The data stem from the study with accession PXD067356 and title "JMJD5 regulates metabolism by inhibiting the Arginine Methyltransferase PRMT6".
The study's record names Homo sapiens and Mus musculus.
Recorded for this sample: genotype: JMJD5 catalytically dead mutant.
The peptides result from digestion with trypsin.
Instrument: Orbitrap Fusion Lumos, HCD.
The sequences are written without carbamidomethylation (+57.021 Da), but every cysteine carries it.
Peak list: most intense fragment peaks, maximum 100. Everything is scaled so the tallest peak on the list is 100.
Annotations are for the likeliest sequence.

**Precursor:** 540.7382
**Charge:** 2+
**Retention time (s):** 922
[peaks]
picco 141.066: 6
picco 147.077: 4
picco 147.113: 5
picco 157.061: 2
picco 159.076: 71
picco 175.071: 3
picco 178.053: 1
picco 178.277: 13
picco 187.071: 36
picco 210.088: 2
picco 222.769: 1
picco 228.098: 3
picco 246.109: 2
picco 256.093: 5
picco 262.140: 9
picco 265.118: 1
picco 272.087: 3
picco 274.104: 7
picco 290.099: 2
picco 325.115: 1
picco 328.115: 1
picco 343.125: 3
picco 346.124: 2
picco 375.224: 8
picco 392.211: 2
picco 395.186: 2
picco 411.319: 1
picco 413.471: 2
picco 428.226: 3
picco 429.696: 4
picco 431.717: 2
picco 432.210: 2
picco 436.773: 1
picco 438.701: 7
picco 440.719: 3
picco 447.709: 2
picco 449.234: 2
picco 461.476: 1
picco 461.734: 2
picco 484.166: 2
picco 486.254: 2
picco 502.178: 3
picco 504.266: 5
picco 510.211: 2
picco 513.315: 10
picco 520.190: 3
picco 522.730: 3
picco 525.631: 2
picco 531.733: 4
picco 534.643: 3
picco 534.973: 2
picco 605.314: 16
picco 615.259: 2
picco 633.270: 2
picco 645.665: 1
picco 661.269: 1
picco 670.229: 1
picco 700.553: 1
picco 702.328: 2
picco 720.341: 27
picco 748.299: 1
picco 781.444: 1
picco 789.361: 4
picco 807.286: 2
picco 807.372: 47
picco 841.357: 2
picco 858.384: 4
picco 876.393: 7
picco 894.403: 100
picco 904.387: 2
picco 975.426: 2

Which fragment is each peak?
147.113 = y1 +K; 262.140 = y2 +D; 375.224 = y3 +L; 504.266 = y4 +E; 605.314 = y5 +T; 720.341 = y6 +D; 807.372 = y7 +S; 894.403 = y8 +S; 447.709 = y8++; 187.071 = b2 +DA; 274.104 = b3 +S; 486.254 = y4-H2O; 702.328 = y6-H2O; 789.361 = y7-H2O; 395.186 = y7-H2O++; 876.393 = y8-H2O; 438.701 = y8-H2O++; 256.093 = b3-H2O; 343.125 = b4-H2O; 159.076 = a2; 246.109 = a3; 531.733 = parent-H2O++; 147.077 = int(SS-CO); 157.061 = int(SS-H2O); 175.071 = int(SS); 272.087 = int(SSD-H2O); 290.099 = int(SSD); 328.115 = int(DTE-H2O); 346.124 = int(DTE)

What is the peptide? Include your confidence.
1) DASSDTELDK: 99%